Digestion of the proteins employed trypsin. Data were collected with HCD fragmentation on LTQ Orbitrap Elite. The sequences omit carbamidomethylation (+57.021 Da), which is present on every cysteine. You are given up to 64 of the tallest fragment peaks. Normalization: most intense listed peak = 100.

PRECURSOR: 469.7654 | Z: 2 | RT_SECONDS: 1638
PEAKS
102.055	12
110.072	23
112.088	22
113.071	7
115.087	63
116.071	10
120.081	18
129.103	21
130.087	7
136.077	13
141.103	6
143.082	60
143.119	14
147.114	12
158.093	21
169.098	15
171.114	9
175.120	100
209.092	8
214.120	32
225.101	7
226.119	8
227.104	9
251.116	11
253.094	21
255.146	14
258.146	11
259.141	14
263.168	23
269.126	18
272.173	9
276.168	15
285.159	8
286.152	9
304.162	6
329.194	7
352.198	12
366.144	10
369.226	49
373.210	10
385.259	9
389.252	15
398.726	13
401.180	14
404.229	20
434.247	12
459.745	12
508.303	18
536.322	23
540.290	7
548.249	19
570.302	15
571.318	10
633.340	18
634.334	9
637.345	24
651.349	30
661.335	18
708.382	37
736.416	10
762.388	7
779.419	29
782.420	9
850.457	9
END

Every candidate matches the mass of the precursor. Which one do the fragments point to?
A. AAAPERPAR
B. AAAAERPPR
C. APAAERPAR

B
Matched ions (b and y): 5 for A, 10 for B and 3 for C.

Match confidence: 99%
Peak labels:
| m/z | ion |
|---|---|
| 175.12 | y1 |
| 272.17 | y2 |
| 369.23 | y3 |
| 263.17 | y4^2+ |
| 398.73 | y7^2+ |
| 434.25 | y8^2+ |
| 143.08 | b2 |
| 214.12 | b3 |
| 285.16 | b4 |
| 570.30 | b6 |
| 158.09 | y1-NH3 |
| 255.15 | y2-NH3 |
| 352.20 | y3-NH3 |
| 508.30 | y4-NH3 |
| 637.35 | y5-NH3 |
| 708.38 | y6-NH3 |
| 779.42 | y7-NH3 |
| 850.46 | y8-NH3 |
| 115.09 | a2 |
| 286.15 | internal ER |
| 102.06 | imm E |
| 112.09 | imm R-NH3 |